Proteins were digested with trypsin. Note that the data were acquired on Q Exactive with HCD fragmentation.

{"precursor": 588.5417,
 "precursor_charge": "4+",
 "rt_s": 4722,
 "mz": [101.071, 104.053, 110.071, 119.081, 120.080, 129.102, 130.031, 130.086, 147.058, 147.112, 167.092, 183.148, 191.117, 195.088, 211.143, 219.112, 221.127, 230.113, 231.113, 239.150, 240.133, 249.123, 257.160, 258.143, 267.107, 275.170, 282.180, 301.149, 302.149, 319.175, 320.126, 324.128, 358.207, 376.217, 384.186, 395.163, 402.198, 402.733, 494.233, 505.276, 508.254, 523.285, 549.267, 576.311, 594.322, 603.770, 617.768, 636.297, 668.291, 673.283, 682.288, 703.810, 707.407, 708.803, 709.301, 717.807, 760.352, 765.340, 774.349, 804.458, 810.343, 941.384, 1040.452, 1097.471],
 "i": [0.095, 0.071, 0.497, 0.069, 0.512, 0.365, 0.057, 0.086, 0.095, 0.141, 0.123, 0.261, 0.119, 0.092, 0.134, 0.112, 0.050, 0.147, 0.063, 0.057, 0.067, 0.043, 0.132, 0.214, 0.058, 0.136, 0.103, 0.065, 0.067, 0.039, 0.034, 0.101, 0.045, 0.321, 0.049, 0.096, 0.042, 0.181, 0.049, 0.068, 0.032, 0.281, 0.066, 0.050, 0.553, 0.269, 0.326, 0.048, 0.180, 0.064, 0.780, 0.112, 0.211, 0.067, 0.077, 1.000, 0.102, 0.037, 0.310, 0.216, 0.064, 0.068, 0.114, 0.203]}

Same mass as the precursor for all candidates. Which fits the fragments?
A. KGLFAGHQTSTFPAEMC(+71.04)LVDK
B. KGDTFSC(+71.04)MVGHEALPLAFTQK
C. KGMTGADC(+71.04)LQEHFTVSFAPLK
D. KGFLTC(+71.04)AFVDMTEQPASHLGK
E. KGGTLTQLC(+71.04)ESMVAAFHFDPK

Best fit: B
Count of matched b and y ions: 1 for A, 20 for B, 1 for C, 1 for D and 1 for E.

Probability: 0.90
Fragment matches: {"y1": 147.11, "y2": 275.17, "y3": 376.22, "y4": 523.29, "y5": 594.32, "y6": 707.41, "y7": 804.46, "y7++": 402.73, "b3": 301.15, "b4": 402.20, "b5": 549.27, "b6": 636.30, "b7": 810.34, "b8": 941.38, "b9": 1040.45, "b10": 1097.47, "b11++": 617.77, "b12++": 682.29, "b13++": 717.81, "b14++": 774.35, "y1-H2O": 129.10, "y1-NH3": 130.09, "y2-H2O": 257.16, "y2-NH3": 258.14, "y3-H2O": 358.21, "y4-H2O": 505.28, "y5-H2O": 576.31, "b4-H2O": 384.19, "b12-H2O++": 673.28, "b13-H2O++": 708.80, "b13-NH3++": 709.30, "b14-H2O++": 765.34, "int GH-CO": 167.09, "int LP-CO": 183.15, "int AF-CO": 191.12, "int GH": 195.09, "int LP": 211.14, "int AF": 219.11, "int TF-CO": 221.13, "int TQ": 230.11, "int MV": 231.11, "int TF": 249.12, "int HE": 267.11, "int ALP": 282.18, "int GHE": 324.13, "int GHEA": 395.16, "Imm-Q": 101.07, "Imm-M": 104.05, "Imm-H": 110.07, "Imm-F": 120.08}